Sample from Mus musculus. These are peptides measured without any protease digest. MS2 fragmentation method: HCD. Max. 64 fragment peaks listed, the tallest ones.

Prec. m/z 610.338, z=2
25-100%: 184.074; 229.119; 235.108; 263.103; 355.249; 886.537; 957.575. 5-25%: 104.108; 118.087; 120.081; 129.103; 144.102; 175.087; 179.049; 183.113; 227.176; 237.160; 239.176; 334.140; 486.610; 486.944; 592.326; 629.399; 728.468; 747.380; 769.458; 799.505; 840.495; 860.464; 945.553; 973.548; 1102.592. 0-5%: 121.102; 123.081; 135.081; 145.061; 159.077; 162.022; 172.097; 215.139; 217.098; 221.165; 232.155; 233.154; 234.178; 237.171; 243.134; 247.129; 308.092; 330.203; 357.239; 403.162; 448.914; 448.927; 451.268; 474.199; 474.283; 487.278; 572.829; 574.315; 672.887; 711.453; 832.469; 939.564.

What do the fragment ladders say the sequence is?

The precursor sits at m/z 610.338 with charge 2+, so the neutral mass is 1218.661 Da.

y-ion series, C-terminus onward, starting at 19.018 (water plus a proton):
y1 118.087: +99.069 = V
y2 247.129: +129.042 = E
y? 629.399: +382.270 = a gap, not read here
y? 728.468: +99.069 = V
y? 799.505: +71.037 = A
y? 886.537: +87.032 = S
y? 957.575: +71.038 = A
From: last y ion; to: whole peptide (MH+); difference: 262.09 = a gap consistent with D + F, or M + M

b series, read from the N-terminus, beginning at a proton (1.007):
b2 263.103: +262.096 = a gap consistent with D + F, or M + M
b3 334.140: +71.037 = A
b? 747.380: +413.240 = a gap, not read here
b? 860.464: +113.084 = L/I
b? 973.548: +113.084 = L/I
b? 1102.592: +129.044 = E
Delta mass, final b ion to full peptide (MH+ minus water): 99.07 = V

b 747.380 plus y 629.399 differs from the neutral mass plus two protons by 156.10 = R

What the steps support is (262.096 Da)ASAVRLLEV; they leave the rest open. Read L as L or I.

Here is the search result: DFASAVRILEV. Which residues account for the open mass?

262.096 = DF (calculated 262.095)
The peptide's calculated mass is 1218.661 Da.

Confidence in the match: high
Fragment assignments: y1 (118.087) | y2 (247.129) | y5 (629.399) | y6 (728.468) | y7 (799.505) | y8 (886.537) | y9 (957.575) | b2 (263.103) | b3 (334.140) | b7 (747.380) | b8 (860.464) | b9 (973.548) | b9++ (487.278) | b10 (1102.592) | y2-H2O (229.119) | y9-H2O (939.564) | b4-H2O (403.162) | b5-H2O (474.199) | a2 (235.108) | a8 (832.469) | a9 (945.553) | int(AS) (159.077) | int(LE-CO) (215.139) | int(IL) (227.176) | int(LE) (243.134) | immonium F (120.081)